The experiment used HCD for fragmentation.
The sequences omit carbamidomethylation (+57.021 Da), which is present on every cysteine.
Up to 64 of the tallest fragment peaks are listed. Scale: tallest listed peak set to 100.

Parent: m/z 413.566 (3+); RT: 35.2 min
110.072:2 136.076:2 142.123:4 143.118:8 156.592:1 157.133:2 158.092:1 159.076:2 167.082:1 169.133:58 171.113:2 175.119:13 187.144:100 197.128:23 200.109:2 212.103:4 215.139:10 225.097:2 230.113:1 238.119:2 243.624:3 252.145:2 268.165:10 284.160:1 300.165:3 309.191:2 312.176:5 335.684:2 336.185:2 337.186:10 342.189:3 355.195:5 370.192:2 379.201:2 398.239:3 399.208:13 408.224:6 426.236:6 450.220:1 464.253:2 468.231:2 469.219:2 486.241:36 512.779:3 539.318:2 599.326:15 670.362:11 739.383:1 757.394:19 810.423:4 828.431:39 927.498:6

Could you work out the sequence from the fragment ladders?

Charge 3+ and m/z 413.566 put the neutral mass of the precursor at 1237.676 Da.

y series | from C-terminus | start H2O + H+ (19.018):
y1 175.119: +156.101 = R
y2 312.176: +137.057 = H
y3 399.208: +87.032 = S
y4 486.241: +87.033 = S
y5 599.326: +113.085 = L/I
y6 670.362: +71.036 = A
y7 757.394: +87.032 = S
y8 828.431: +71.037 = A
MH+ exceeds the last y ion by 410.25, corresponding to a gap, not read here

Result: <410.25>ASALSSHR, incomplete where a mass is shown. Mass does not tell L from I, so L stands for either.

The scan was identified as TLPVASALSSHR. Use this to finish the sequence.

410.25 = TLPV (calculated 410.253)
Peptide mass: 1237.678 Da (calculated).

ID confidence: very high, 99%
Fragment matches: 175.119: y1 | 312.176: y2 | 156.592: y2^2+ | 399.208: y3 | 200.109: y3^2+ | 486.241: y4 | 243.624: y4^2+ | 599.326: y5 | 300.165: y5^2+ | 670.362: y6 | 335.684: y6^2+ | 757.394: y7 | 379.201: y7^2+ | 828.431: y8 | 464.253: y9^2+ | 512.779: y10^2+ | 342.189: y10^3+ | 215.139: b2 | 158.092: y1-NH3 | 468.231: y4-H2O | 469.219: y4-NH3 | 739.383: y7-H2O | 370.192: y7-H2O^2+ | 810.423: y8-H2O | 197.128: b2-H2O | 187.144: a2 | 143.118: internal-VA-CO | 159.076: internal-AS | 171.113: internal-VA | 212.103: internal-ASA-H2O | 225.097: internal-SH | 230.113: internal-ASA | 268.165: internal-PVA | 355.195: internal-PVAS | 426.236: internal-PVASA | 539.318: internal-PVASAL | 110.072: imm. H